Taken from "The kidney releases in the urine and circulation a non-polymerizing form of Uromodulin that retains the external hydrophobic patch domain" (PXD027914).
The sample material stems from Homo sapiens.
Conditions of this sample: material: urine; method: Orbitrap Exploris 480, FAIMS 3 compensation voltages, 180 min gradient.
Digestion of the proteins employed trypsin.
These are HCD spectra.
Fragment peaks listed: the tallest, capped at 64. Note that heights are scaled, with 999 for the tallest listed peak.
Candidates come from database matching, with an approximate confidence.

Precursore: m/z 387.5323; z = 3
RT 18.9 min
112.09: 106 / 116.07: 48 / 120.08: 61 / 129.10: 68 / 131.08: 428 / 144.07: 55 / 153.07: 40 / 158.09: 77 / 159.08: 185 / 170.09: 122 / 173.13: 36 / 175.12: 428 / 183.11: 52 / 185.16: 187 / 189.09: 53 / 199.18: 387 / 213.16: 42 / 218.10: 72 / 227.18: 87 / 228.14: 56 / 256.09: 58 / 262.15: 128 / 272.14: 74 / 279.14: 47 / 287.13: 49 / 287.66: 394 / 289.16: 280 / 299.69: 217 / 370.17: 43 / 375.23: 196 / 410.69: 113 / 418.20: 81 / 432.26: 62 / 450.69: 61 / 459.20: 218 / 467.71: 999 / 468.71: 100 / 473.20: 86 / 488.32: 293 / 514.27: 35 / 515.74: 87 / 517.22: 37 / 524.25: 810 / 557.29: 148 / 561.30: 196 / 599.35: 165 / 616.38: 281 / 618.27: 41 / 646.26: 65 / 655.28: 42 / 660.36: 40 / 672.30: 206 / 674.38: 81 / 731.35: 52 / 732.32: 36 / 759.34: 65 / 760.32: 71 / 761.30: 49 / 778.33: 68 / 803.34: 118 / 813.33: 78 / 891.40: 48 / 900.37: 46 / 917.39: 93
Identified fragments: y1 (175.12); y2 (289.16); y3 (418.20); y4^2 (287.66); y6^2 (410.69); y7^2 (467.71); y8^2 (524.25); b2 (227.18); y1-NH3 (158.09); y2-NH3 (272.14); y4-NH3^2 (279.14); y5-NH3 (672.30); y6-NH3 (803.34); y7-NH3 (917.39); y7-NH3^2 (459.20); y8-NH3^2 (515.74); a2 (199.18); internal LN (228.14); internal NMDR (517.22); immonium R-NH3 (112.09)
Putative IDs:
#1 LLNMDRENR, high
Modified residues: none | Elemental formula: C46H81N17O16S | Mass error: -1.5 ppm | Intensity explained: 52% | Bond coverage: 7 of 8 | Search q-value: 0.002 | Protein: Cadherin-6 (CDH6, P55285) | Taxon: Homo sapiens | Precursor neutral mass: 1159.575 Da | Specificity: one end was not made by the enzyme